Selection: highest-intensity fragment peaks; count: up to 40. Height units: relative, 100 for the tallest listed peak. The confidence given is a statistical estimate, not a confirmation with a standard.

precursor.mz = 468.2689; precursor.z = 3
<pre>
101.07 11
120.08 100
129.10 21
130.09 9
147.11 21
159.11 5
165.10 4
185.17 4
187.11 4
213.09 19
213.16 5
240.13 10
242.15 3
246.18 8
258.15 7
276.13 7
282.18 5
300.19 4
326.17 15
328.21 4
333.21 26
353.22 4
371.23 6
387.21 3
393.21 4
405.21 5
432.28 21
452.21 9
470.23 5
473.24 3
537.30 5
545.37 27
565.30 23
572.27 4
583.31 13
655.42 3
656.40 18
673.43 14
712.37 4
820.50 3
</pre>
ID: EKPDIFQLVSVK
How sure: secure
Error: -1.3 ppm | Matched intensity: 92% | Source protein: WD repeat-containing protein 75 (WDR75, Q8IWA0) | Position in protein: 122-133 | Protein's organism: Homo sapiens | Measured neutral mass: 1401.785 Da
Fragment annotation:
- 120.08: imm(F)
- 545.37: y5
- 333.21: y3
- 565.30: b5-H2O
- 147.11: y1
- 129.10: y1-H2O
- 432.28: y4
- 213.09: internal PD
- 656.40: y6-NH3
- 326.17: internal PDI
- 673.43: y6
- 583.31: b5
- 101.07: imm(Q)
- 240.13: b2-H2O
- 452.21: b4-H2O
- 130.09: y1-NH3
- 246.18: y2
- 276.13: internal FQ
- 258.15: b2
- 470.23: b4
- 159.11: internal VS-CO
- 282.18: internal LVS-H2O
- 213.16: internal LV
- 712.37: b6-H2O
- 185.17: internal LV-CO
- 300.19: internal LVS
- 328.21: y6-H2O^2
- 187.11: internal VS
- 820.50: y7
- 242.15: internal QL
- 655.42: y6-H2O

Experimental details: The sample material stems from Homo sapiens. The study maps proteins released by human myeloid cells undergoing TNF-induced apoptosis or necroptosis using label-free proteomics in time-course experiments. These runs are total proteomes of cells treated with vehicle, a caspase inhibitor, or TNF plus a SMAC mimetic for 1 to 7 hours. Sample conditions: time: 7 h; method: label-free. Protein digestion was performed with trypsin. MS2 fragmentation method: HCD.